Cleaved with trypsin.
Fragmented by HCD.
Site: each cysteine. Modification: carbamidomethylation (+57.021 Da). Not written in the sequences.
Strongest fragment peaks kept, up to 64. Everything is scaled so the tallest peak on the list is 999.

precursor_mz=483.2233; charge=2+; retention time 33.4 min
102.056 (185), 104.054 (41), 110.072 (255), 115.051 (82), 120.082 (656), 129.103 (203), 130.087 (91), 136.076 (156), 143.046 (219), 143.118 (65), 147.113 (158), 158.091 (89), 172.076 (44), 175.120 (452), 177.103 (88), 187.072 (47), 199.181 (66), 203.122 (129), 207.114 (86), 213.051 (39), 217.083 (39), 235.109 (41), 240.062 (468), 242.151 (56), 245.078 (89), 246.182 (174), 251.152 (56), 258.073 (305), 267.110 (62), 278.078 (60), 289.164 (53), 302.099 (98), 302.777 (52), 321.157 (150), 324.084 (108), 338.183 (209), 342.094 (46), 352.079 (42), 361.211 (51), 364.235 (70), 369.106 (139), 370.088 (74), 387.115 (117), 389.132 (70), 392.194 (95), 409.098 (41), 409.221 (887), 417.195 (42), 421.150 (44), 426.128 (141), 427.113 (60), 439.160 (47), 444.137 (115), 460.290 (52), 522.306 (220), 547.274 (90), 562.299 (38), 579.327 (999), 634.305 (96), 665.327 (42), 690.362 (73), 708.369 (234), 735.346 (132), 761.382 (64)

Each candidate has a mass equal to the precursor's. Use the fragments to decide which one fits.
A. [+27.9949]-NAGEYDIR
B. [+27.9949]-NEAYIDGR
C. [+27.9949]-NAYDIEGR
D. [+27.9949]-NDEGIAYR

Chosen: D ([+27.9949]-NDEGIAYR).

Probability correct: 0.85
Ion assignments: 102.056 immonium E, 115.051 a1, 136.076 immonium Y, 143.046 b1, 158.091 y1-NH3, 175.120 y1, 187.072 EG internal, 207.114 AY-CO internal, 217.083 DE-CO internal, 235.109 AY internal, 240.062 b2-H2O, 242.151 GIA internal, 245.078 DE internal, 258.073 b2, 302.099 DEG internal, 321.157 y2-NH3, 338.183 y2, 369.106 b3-H2O, 370.088 b3-NH3, 387.115 b3, 392.194 y3-NH3, 409.221 y3, 426.128 b4-H2O, 427.113 b4-NH3, 444.137 b4, 522.306 y4, 562.299 y5-NH3, 579.327 y5, 690.362 y6-H2O, 708.369 y6